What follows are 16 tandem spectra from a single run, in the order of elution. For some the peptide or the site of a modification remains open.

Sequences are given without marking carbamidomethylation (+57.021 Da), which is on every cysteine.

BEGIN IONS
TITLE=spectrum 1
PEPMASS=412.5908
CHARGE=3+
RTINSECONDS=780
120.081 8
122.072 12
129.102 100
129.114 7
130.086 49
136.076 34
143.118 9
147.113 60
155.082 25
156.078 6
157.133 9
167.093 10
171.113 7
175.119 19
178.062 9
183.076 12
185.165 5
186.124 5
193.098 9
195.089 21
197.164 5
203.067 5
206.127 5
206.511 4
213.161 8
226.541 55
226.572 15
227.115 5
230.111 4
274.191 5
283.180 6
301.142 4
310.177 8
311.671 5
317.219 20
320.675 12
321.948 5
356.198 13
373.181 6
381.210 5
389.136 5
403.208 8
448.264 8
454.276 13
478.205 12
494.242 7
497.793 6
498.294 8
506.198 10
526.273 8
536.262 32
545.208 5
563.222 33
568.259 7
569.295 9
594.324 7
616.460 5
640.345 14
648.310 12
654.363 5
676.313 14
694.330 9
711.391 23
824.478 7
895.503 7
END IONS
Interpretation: KLVALGKDHVR
Estimated confidence: 90%
Fragment assignments:
- y6, 711.391
- y1, 175.119
- y6++, 356.198
- y8++, 448.264
- y4, 526.273
- imm. R, 129.114
- y8, 895.503
- y7, 824.478
- y9++, 497.793
- y3++, 206.127
- y5, 654.363
- y2, 274.191

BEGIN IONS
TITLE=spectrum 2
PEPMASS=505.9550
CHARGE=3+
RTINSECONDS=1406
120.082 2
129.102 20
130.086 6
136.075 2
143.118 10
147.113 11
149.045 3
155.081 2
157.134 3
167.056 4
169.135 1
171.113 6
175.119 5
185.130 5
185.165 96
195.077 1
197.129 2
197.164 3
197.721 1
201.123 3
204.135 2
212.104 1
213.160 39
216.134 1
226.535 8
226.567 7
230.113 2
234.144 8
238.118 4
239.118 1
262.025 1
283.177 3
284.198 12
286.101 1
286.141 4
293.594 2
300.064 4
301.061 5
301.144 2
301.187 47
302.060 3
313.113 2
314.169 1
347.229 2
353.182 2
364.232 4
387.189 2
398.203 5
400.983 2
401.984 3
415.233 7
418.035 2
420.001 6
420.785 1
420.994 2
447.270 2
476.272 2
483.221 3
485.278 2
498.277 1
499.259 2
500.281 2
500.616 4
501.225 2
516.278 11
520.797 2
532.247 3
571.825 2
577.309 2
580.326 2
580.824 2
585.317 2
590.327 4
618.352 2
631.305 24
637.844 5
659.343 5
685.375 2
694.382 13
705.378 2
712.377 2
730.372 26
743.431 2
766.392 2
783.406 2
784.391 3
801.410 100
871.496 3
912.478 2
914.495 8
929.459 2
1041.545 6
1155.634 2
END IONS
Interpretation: KLDRLNASAAELSK
Estimated confidence: 90%
Fragment assignments:
- y1-H2O, 129.102
- y13++, 694.382
- y1, 147.113
- y2, 234.144
- y1-NH3, 130.086
- y12++, 637.844
- y6, 618.352
- b10++, 520.797
- b13++, 685.375
- prec-NH3+++, 500.281
- y7, 705.378
- b11++, 585.317
- b9++, 485.278
- y4, 476.272
- y3, 347.229
- y11++ M+1, 580.824
- y11++, 580.326
- y2-H2O, 216.134

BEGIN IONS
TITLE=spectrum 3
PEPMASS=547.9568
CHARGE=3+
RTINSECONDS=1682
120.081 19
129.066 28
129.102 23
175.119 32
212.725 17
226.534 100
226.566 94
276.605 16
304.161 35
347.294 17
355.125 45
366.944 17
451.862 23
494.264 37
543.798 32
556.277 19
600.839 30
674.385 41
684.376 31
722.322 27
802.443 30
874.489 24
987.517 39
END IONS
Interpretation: QDQALVNAQLEKER
Estimated confidence: 90%
Fragment assignments:
- b3-NH3, 355.125
- y5, 674.385
- y8, 987.517
- y8++, 494.264
- y2, 304.161
- y1, 175.119
- y9++, 543.798
- y6, 802.443
- b5, 556.277

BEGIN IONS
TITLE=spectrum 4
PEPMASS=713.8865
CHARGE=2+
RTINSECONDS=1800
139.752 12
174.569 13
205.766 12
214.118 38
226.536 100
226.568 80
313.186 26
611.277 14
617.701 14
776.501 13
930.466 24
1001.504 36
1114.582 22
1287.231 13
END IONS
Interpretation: AAAVIADQSGTPVAR
Estimated confidence: 90%
Fragment assignments:
- b3, 214.118
- y10, 1001.504
- b4, 313.186
- y9, 930.466
- y11, 1114.582

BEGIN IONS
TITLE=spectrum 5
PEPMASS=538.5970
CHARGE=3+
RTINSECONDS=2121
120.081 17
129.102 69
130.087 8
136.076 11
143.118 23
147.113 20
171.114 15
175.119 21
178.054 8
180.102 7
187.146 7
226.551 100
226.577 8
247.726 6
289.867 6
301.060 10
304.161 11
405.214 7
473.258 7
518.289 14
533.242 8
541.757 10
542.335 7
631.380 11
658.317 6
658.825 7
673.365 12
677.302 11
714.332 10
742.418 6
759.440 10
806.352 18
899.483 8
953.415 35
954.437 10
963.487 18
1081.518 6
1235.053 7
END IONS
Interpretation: VAQSFKFENCVER
Estimated confidence: 99%
Fragment assignments:
- y7, 953.415
- a2, 143.118
- y1, 175.119
- y6, 806.352
- imm. F, 120.081
- b2, 171.114
- y5, 677.302
- y2, 304.161
- int(KFE), 405.214
- y8, 1081.518
- y10++, 658.317

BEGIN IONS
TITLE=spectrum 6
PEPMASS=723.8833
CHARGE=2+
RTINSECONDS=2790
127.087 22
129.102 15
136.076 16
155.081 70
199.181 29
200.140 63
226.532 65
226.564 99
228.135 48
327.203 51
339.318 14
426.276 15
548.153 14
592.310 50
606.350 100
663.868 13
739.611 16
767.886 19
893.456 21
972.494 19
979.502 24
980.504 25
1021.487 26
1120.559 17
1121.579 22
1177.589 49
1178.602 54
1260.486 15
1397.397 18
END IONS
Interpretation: NLVVVDNTPGAYGK
Estimated confidence: 90%
Fragment assignments:
- a2, 200.140
- b3, 327.203
- y6, 592.310
- b2, 228.135
- y10, 1021.487
- y11, 1120.559
- imm. Y, 136.076
- b4, 426.276
- y1-H2O, 129.102

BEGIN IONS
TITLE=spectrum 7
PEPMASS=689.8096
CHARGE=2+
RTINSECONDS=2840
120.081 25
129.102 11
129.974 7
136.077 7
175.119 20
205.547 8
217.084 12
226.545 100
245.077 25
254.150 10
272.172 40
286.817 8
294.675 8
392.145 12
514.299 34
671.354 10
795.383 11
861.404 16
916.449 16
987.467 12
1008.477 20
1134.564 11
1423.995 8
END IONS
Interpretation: DEFAGETDPELR
Estimated confidence: 90%
Fragment assignments:
- y4, 514.299
- imm. F, 120.081
- b2, 245.077
- y1, 175.119
- y8, 916.449
- a2, 217.084
- b3, 392.145
- y9, 987.467
- y10, 1134.564

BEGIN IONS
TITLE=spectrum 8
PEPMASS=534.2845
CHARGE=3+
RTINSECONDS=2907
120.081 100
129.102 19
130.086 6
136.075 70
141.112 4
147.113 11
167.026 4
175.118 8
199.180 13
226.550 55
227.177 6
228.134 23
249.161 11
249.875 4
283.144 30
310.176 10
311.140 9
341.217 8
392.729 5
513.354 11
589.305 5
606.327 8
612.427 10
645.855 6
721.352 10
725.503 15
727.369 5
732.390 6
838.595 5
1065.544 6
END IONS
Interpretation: FYLLTNKDAPQYK
Estimated confidence: 99%
Fragment assignments:
- imm. F, 120.081
- imm. Y, 136.075
- a2, 283.144
- y1-H2O, 129.102
- int(LL-CO), 199.180
- y1, 147.113
- y6, 721.352
- y2, 310.176
- b2, 311.140
- y5, 606.327
- int(LL), 227.177
- y11++, 645.855
- y1-NH3, 130.086
- y10++, 589.305

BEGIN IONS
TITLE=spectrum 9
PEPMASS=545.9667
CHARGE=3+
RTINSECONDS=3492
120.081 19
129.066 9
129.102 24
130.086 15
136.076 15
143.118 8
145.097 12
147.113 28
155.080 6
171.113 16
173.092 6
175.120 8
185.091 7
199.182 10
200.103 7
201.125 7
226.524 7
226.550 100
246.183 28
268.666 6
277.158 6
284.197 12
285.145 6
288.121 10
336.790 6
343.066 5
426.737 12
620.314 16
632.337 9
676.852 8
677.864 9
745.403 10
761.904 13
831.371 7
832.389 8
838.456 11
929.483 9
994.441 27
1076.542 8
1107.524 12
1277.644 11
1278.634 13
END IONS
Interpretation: LGLLYFSRPNNDVK
Estimated confidence: 99%
Fragment assignments:
- y1, 147.113
- y2, 246.183
- y1-H2O, 129.102
- imm. F, 120.081
- y10++, 620.314
- b2, 171.113
- imm. Y, 136.076
- y1-NH3, 130.086
- y13++, 761.904
- b3, 284.197
- b13++, 745.403
- y8, 929.483
- a2, 143.118
- y9, 1076.542
- y11++, 676.852

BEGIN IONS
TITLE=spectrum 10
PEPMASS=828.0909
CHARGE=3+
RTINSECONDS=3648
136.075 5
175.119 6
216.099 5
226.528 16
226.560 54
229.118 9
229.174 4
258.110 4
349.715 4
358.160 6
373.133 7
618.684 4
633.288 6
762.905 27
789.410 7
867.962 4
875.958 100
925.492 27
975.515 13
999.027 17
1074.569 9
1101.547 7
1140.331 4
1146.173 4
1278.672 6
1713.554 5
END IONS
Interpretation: LDEQFVPEPVARPTGNESLVER
Estimated confidence: 90%
Fragment assignments:
- y17++, 925.492
- y14++, 762.905
- y18++, 999.027
- b2, 229.118
- y10, 1101.547
- int(DEQ), 373.133
- y1, 175.119
- b5, 633.288
- b3, 358.160
- int(EQ), 258.110
Looks chimeric with: SAGYGFVSVATAEAAQK [z=2] - b3 216.099, y8 789.410, y10 975.515, y13 1278.672

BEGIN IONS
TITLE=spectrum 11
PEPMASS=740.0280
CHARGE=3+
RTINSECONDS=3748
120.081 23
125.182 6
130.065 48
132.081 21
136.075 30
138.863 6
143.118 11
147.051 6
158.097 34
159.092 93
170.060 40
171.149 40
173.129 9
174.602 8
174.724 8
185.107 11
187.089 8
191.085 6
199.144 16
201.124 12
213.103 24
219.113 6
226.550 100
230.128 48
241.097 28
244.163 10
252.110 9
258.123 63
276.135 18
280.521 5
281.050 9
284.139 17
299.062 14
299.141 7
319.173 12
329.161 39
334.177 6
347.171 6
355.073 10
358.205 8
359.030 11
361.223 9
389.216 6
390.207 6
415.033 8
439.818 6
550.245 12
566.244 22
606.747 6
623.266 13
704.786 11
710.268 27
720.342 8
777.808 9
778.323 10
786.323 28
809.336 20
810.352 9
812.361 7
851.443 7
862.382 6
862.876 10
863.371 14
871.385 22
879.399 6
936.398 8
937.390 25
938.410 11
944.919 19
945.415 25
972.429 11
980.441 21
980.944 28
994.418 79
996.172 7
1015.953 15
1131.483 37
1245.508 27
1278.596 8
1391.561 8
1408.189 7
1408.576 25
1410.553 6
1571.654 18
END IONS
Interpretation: VVSLEYSVDDM[Oxidation]LQDIHNPK
Estimated confidence: 60%
Other candidates: something unlisted - 40%
Fragment assignments:
- a2, 171.149
- imm. Y, 136.075
- b2, 199.144
- y2, 244.163
- y3, 358.205
- y7, 851.443

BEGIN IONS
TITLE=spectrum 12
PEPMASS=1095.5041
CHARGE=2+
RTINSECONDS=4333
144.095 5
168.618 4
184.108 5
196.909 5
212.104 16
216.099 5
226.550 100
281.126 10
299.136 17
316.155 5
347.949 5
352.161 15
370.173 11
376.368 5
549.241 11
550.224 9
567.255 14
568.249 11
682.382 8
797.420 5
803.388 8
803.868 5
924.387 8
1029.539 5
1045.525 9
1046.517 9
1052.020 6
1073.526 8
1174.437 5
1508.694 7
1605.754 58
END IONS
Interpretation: NTPNSAPGGSFDTFDTFSTVK
Estimated confidence: 90%
Fragment assignments:
- y15, 1605.754
- int(PNS), 299.136
- int(PGG), 212.104
- b6-H2O, 567.255
- b6-NH3, 568.249
- int(PNSA), 370.173
- int(PNS-H2O), 281.126
- y9, 1045.525
- y15++, 803.388
- y6, 682.382
- y14, 1508.694
- b2, 216.099
- y7, 797.420

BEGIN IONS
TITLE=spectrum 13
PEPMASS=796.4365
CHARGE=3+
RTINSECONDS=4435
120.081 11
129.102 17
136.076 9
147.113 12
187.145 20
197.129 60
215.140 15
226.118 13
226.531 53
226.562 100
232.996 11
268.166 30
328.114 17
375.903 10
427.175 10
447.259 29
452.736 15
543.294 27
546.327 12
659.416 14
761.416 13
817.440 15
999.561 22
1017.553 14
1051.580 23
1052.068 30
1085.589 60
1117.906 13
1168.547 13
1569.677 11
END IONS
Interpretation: LTAPGAGGLHNLSIPDDVLVTAQK
Estimated confidence: 90%
Fragment assignments:
- y10, 1085.589
- b2-H2O, 197.129
- b3-H2O, 268.166
- y4, 447.259
- y10++, 543.294
- y21++, 1051.580
- a2, 187.145
- y1-H2O, 129.102
- int(PDD), 328.114
- b2, 215.140
- y6, 659.416
- int(APG), 226.118
- y1, 147.113
- y5, 546.327

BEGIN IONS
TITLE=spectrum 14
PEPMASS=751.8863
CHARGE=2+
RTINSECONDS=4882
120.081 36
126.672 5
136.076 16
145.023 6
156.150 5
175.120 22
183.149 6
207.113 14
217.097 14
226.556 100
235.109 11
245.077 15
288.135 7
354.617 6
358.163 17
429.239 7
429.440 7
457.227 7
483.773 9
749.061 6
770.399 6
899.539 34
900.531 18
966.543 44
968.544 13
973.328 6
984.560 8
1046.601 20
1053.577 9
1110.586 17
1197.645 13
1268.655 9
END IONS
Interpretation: FSASGSPSLAYFLR
Estimated confidence: 90%
Fragment assignments:
- y8, 966.543
- imm. F, 120.081
- y1, 175.120
- y10, 1110.586
- imm. Y, 136.076
- b2-H2O, 217.097
- a2, 207.113
- y11, 1197.645
- b2, 235.109
- y9, 1053.577
- y8++, 483.773
- y12, 1268.655
- b3-H2O, 288.135

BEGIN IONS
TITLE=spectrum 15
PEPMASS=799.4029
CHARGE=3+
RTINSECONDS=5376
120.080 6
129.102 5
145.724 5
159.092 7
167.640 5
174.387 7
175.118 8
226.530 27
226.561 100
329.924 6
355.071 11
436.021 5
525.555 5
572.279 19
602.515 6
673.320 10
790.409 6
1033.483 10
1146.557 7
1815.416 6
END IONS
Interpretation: AVPM[Oxidation]LPPALSEQLCSLTPGQDR
Estimated confidence: 60%
Other candidates: something unlisted - 40%
Fragment assignments:
- y5, 572.279
- y9, 1033.483
- y6, 673.320
- y1, 175.118
- y10, 1146.557

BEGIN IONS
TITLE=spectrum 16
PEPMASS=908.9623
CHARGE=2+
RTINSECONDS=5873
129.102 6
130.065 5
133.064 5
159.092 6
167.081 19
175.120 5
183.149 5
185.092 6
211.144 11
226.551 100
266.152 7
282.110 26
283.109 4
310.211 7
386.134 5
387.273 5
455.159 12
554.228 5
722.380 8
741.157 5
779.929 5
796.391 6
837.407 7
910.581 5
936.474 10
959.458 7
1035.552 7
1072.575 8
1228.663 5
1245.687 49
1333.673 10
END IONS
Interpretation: [Acetyl]-MDPSVPLVVDNGTGFVK
Estimated confidence: 90%
Fragment assignments:
- y12, 1245.687
- b4-H2O, 455.159
- y9, 936.474
- y7, 722.380
- y10, 1035.552
- y8, 837.407
- int(VPL), 310.211
- y1-H2O, 129.102
- y12-NH3, 1228.663
- b3, 386.134
- b5-H2O, 554.228

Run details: The sample material stems from Fomitopsis pinicola. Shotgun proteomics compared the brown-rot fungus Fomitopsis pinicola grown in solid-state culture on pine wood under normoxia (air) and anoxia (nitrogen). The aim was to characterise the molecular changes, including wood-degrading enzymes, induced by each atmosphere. Enzyme used for proteolysis: trypsin. The instrument in this experiment was Orbitrap Exploris 480.